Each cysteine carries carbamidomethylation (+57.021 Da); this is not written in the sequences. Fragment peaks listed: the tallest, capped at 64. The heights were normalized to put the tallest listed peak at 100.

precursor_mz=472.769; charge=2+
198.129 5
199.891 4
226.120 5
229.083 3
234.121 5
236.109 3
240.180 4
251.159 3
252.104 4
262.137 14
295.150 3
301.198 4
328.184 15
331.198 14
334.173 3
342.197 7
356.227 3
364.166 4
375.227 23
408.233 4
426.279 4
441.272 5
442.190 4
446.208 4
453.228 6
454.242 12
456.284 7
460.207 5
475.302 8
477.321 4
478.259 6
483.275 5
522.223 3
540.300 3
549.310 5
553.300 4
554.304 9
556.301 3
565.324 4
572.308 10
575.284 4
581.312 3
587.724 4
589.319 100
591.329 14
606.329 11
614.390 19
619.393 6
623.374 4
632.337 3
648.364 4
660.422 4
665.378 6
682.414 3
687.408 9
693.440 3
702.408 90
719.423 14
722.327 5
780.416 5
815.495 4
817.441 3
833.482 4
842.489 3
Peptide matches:
1. ELLDVIDK: 98%
Elemental formula: C42H73N9O15; Calculated mass: 943.5226 Da; Bond coverage: 5 of 7; Species: Flavobacterium johnsoniae; Observed mass: 943.523 Da
Annotation: y2 at 262.137, b3 at 356.227, y3 at 375.227, internal LLDV at 441.272, y4-H2O at 456.284, y5 at 589.319, y6 at 702.408, b7-H2O at 780.416, y7 at 815.495

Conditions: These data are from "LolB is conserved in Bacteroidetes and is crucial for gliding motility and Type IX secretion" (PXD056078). Organism: Flavobacterium johnsoniae. Digestion: trypsin. Data acquired on timsTOF Pro.